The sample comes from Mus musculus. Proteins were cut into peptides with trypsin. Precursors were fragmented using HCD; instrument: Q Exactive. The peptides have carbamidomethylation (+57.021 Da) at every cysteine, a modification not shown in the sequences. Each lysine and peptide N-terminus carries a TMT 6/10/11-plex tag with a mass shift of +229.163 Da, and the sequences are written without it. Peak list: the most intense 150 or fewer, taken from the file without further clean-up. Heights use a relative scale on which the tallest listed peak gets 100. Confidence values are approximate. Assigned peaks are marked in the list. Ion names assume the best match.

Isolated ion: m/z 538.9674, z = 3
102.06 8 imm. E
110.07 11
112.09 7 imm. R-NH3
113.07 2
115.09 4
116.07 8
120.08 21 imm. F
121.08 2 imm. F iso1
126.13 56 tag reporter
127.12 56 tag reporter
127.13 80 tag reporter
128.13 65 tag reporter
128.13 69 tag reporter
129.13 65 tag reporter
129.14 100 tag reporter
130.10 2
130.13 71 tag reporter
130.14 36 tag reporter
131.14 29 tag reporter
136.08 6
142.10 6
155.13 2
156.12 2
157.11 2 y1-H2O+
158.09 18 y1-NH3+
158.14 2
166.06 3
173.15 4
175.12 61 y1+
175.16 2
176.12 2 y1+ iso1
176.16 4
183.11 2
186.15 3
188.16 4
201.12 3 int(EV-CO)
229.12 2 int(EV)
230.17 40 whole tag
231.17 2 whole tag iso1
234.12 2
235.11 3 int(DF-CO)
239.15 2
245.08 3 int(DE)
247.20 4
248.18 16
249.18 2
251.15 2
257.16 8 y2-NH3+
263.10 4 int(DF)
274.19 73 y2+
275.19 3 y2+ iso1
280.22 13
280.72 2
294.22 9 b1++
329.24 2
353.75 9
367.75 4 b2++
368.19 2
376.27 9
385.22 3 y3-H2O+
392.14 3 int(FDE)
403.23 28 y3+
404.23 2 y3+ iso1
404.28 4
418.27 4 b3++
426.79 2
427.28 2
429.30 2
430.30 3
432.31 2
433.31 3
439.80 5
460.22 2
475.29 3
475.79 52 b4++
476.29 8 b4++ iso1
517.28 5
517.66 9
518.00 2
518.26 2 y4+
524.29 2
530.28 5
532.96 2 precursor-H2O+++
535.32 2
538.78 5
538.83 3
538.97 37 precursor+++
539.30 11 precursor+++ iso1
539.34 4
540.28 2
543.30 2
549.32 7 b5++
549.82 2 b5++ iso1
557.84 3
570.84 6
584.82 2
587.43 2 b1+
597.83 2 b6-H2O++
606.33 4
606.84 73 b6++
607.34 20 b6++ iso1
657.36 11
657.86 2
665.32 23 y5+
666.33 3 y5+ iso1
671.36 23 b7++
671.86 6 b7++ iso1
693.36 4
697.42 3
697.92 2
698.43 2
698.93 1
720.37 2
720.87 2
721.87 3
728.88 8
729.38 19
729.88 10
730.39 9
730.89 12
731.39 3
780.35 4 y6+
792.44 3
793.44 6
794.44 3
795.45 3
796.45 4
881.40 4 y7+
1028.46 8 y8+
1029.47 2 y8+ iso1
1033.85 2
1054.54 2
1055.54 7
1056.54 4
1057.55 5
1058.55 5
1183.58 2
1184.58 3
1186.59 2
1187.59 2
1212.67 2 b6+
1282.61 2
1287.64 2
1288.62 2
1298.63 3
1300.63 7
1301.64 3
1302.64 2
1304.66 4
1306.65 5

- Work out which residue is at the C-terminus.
  R = arginine.

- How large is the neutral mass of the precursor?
  1613.880 Da = 3 × (m/z − 1.00728).

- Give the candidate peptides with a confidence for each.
  KFTDFDEVR [near certain]